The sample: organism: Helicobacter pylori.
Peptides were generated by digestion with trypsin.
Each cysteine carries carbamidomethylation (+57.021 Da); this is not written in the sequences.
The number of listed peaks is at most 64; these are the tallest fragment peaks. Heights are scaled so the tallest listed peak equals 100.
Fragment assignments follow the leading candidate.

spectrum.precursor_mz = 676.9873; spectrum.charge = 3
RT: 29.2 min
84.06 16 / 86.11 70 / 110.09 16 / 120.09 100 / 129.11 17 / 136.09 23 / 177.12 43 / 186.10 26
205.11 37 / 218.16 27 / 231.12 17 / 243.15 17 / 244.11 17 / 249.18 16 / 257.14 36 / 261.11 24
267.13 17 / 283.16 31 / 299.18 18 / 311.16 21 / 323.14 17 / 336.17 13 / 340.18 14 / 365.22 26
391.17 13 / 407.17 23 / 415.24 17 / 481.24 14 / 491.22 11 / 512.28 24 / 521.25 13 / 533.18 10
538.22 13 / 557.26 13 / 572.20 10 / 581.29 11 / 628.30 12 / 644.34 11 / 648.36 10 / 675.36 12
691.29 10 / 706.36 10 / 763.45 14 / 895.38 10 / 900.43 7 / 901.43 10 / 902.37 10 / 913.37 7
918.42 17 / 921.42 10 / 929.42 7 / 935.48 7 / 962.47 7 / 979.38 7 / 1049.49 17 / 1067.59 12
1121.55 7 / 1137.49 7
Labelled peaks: y2 +AK 218.16, y3 +F 365.22, y4 +F 512.28, y5 +Y 675.36, y7 +EN 918.42, y8 +M 1049.49, y7-H2O 900.43, y7-NH3 901.43, b6-NH3 557.26, b7-NH3 628.30, b10-H2O 962.47
Assignment: GFLANAATFSMENYFFAK 90%
Monoisotopic mass: 2027.9451 Da
Precursor error: -2.5 ppm
Share of listed intensity explained: 16%
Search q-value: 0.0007
Source protein: Type IV secretion system protein CagE (cagE, Q48252)
Location: 505-522
Protein's organism: Helicobacter pylori
Observed mass: 2027.940 Da
Order taken from the database: G1-S10, E12-N13, A17-K18